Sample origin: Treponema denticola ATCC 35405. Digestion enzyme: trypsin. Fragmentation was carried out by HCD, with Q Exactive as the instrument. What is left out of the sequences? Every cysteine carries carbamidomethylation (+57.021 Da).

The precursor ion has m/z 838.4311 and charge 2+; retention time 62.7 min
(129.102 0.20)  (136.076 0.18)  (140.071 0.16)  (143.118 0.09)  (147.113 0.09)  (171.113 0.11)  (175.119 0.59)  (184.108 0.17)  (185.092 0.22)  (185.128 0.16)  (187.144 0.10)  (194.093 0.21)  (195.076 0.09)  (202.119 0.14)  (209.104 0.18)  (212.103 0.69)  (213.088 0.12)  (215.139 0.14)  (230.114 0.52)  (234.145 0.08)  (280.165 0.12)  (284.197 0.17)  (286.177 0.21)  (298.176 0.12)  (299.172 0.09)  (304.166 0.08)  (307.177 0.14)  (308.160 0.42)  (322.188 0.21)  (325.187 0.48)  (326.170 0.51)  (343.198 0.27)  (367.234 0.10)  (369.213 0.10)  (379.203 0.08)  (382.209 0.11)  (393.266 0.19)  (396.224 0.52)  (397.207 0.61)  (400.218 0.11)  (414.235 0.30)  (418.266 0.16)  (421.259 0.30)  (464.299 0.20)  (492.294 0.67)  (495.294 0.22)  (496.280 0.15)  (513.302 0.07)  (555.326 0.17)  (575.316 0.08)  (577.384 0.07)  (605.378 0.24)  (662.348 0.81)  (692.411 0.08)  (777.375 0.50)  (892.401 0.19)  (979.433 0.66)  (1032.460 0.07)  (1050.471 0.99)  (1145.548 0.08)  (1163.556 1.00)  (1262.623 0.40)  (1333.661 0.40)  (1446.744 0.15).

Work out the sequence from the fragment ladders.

Taking the precursor at m/z 838.4311 with its charge of 2+, we get a neutral mass of 1674.848 Da.

The y-ion series, read from the C-terminus, with a start of 19.018 (water plus a proton):
y1 175.119: +156.101 = R
y? 575.316: +400.197 = an unresolved gap
y? 662.348: +87.032 = S
y? 777.375: +115.027 = D
y? 892.401: +115.026 = D
y? 979.433: +87.032 = S
y? 1050.471: +71.038 = A
y? 1163.556: +113.085 = L/I
y? 1262.623: +99.067 = V
y? 1333.661: +71.038 = A
y? 1446.744: +113.083 = L/I
Difference between MH+ and the last y ion: 229.11 = a gap that fits Q + T (order open)

The b series goes from the N-terminus, and its starting value is a proton (1.007):
b2 230.114: +229.107 = a gap that fits Q + T (order open)
b3 343.198: +113.084 = L/I
b4 414.235: +71.037 = A
b5 513.302: +99.067 = V

Partial sequence: <229.107>LAVLASDDS<400.197>R. Each L may be isoleucine.

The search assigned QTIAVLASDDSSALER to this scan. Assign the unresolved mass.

Gap 229.107 -> QT (229.106)
Gap 400.197 -> SALE (400.196)
Calculated mass 1674.842 Da; observed 1674.848 Da.

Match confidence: very strong
Fragment matches: 143.118 int(AV-28), 171.113 int(AV), 175.119 y1, 185.128 int(IA), 187.144 int(TI-28), 202.119 a2, 212.103 b2-18, 213.088 b2-17, 215.139 int(TI), 230.114 b2, 284.197 int(IAV), 286.177 int(TIA), 325.187 b3-18, 326.170 b3-17, 343.198 b3, 396.224 b4-18, 397.207 b4-17, 400.218 y3-17, 414.235 b4, 495.294 b5-18, 496.280 b5-17, 513.302 b5, 575.316 y5, 662.348 y6, 777.375 y7, 892.401 y8, 979.433 y9, 1032.460 y10-18, 1050.471 y10, 1145.548 y11-18, 1163.556 y11, 1262.623 y12, 1333.661 y13, 1446.744 y14